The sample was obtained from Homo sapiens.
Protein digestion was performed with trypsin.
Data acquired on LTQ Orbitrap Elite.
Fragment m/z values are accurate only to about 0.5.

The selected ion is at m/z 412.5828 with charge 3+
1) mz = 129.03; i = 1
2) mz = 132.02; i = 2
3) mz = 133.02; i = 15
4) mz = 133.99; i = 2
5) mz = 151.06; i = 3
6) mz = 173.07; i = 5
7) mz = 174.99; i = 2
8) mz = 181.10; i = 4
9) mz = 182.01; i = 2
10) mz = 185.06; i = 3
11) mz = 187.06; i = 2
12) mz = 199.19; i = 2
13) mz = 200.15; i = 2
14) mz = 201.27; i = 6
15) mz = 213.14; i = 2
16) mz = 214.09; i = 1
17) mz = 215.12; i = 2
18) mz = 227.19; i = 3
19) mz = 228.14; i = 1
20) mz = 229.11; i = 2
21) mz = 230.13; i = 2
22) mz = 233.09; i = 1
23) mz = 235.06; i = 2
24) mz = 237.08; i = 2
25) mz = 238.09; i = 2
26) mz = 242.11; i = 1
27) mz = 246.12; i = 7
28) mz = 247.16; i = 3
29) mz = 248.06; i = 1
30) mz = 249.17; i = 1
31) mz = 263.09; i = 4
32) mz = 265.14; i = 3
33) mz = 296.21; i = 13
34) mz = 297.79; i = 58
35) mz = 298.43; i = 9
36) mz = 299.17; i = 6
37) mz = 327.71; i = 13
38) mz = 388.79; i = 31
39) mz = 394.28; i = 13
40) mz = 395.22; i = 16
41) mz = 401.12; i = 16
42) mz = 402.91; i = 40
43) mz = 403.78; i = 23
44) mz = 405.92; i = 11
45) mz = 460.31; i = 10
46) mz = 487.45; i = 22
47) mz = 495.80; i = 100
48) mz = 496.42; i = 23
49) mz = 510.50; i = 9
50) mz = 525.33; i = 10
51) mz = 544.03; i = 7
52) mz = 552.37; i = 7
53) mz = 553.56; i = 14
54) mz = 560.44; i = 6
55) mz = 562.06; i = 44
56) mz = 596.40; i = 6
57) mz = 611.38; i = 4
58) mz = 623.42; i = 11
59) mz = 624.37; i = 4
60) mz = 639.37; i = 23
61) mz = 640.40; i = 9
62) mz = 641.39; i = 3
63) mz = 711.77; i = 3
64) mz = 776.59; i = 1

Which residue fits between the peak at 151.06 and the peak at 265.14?
A difference of 114.08 is observed; it matches asparagine (N), residue mass 114.04.

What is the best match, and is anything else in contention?
IK[Label:2H(4)]VDNHLFNK[Label:2H(4)]
How sure: 98%

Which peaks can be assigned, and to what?
y_1-H2O or y_2 2+ 133.02, y_1 151.06, b_2-NH3 229.11, b_2 246.12, y_2 265.14, y_7 3+ 297.79, y_6 2+ 388.79, y_3-H2O 394.28, y_3-NH3 395.22, b_4 460.31, y_8 2+ 495.80, y_4 525.33, y_9 2+ 562.06